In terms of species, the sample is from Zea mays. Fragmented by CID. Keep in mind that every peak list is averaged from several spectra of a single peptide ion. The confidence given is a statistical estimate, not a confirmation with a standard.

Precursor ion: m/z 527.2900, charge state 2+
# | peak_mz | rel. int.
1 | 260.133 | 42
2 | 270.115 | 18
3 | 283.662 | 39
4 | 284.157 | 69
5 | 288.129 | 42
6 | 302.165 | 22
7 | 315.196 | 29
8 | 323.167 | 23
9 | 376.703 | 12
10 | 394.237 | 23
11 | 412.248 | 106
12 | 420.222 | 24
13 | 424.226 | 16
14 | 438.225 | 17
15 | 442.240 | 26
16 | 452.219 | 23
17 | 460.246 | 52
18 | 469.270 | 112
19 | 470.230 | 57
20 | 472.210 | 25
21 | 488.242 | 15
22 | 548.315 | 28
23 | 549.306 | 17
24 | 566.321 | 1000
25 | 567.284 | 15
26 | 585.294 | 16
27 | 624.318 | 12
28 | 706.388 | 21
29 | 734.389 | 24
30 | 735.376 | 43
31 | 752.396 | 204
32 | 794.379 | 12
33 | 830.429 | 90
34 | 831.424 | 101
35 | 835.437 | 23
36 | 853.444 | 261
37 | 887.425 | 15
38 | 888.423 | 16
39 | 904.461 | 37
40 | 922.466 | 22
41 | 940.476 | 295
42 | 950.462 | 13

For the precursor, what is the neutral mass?
Neutral mass = 2 × (m/z − 1.00728) = 1052.565 Da.

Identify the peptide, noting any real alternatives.
ISTWPGPPAK, 0.99

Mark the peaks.
260.133	int TW-28
270.115	int TW-18
283.662	y6^2+
284.157	b3-18
288.129	int TW
302.165	b3
315.196	y3
323.167	int GPPA
376.703	y7^2+
394.237	y4-18
412.248	y4
420.222	int PGPPA
460.246	a4
469.270	y5
470.230	b4-18
472.210	int STWP
488.242	b4
566.321	y6
567.284	b5-18
585.294	b5
735.376	y7-17
752.396	y7
835.437	y8-18
853.444	y8
922.466	y9-18
940.476	y9

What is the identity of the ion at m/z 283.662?
m/z 283.662 represents y6^2+, namely the last 6 residues (PGPPAK), charge 2+.

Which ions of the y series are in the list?
y3, y4, y5, y6, y7, y8 and y9.

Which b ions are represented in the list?
b3, b4 and b5.